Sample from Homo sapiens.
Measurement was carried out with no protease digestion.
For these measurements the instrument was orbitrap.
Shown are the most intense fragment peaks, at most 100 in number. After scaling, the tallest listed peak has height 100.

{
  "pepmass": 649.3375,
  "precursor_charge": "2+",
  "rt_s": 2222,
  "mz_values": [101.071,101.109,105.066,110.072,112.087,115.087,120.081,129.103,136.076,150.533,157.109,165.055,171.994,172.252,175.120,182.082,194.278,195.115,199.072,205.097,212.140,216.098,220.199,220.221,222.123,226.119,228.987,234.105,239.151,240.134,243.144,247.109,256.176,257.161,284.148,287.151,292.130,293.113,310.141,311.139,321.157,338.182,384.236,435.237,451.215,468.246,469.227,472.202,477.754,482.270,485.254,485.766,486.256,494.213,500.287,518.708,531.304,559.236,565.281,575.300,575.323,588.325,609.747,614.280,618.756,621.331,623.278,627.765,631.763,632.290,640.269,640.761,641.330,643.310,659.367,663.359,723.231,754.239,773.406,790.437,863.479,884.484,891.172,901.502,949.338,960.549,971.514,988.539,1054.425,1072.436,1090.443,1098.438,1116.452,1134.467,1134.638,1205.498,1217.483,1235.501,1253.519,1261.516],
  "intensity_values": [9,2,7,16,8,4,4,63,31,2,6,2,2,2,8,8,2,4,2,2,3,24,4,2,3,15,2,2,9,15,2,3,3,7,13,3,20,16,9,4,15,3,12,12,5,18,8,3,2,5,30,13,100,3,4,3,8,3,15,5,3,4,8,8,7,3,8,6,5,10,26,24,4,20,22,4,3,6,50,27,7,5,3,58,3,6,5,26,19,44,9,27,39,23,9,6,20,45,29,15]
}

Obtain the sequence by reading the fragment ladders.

In neutral form, the 2+ precursor at m/z 649.3375 has a mass of 1296.660 Da.

In the b series, reading runs from the N-terminus and begins at a proton (1.007):
b2 256.176: +255.169 = a gap consistent with R + V
b3 384.236: +128.060 = Q
b4 531.304: +147.068 = F
b5 588.325: +57.021 = G
b6 659.367: +71.042 = A
b7 773.406: +114.039 = N
b8 901.502: +128.096 = K
b9 988.539: +87.037 = S
Spacing between the final b ion and MH+ minus water: 291.12 = a gap consistent with Q + Y

Sequence with mass gaps: {255.169}QFGANKS{291.12}.

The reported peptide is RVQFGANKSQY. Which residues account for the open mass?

- RV: calculated 255.170, observed 255.169
- QY: calculated 291.122, observed 291.12
The peptide's calculated mass is 1296.657 Da.

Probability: 99%
Fragment annotation: 486.256 b9-NH3^2, 901.502 b8, 773.406 b7, 136.076 immonium Y, 988.539 b9, 659.367 b6, 292.130 y2-H2O, 293.113 y2-NH3, 485.766 b9-H2O^2, 384.236 b3, 239.151 b2-NH3, 310.141 y2, 101.071 immonium Q, 182.082 y1, 531.304 b4, 112.087 immonium R-NH3, 971.514 b9-NH3, 884.484 b8-NH3, 120.081 immonium F, 588.325 b5, 256.176 b2, 101.109 immonium K